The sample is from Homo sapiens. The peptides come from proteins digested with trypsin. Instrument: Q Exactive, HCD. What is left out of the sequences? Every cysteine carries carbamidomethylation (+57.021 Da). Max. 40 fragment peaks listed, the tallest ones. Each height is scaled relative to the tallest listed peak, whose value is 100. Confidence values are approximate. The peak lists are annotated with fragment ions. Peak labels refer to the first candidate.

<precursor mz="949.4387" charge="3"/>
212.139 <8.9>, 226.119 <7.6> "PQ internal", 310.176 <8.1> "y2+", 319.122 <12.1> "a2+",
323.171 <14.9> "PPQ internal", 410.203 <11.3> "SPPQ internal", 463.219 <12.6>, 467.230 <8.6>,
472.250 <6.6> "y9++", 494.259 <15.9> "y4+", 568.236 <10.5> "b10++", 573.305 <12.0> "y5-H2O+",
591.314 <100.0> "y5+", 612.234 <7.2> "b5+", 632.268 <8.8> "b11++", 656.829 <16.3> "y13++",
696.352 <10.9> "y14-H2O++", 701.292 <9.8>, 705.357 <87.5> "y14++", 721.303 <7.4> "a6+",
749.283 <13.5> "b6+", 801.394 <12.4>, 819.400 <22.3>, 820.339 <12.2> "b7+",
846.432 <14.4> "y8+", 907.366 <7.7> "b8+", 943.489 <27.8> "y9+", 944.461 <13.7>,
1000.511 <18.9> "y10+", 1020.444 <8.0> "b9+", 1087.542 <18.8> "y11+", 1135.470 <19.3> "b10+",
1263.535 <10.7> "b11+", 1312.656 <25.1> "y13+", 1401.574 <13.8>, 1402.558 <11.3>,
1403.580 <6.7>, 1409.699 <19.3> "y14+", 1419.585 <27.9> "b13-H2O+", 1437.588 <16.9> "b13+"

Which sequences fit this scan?
CWGAHHASLDQSSPPQSGPPGTPPSYK - almost certain, 99%

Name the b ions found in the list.
b5, b6, b7, b8, b9, b10, b11 and b13.

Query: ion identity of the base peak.
The annotation at m/z 591.314 is y5+, which stands for the last 5 residues (PPSYK), charge 1+.

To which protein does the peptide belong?
Histone deacetylase 5 (HDAC5, Q9UQL6), residues 213 to 239.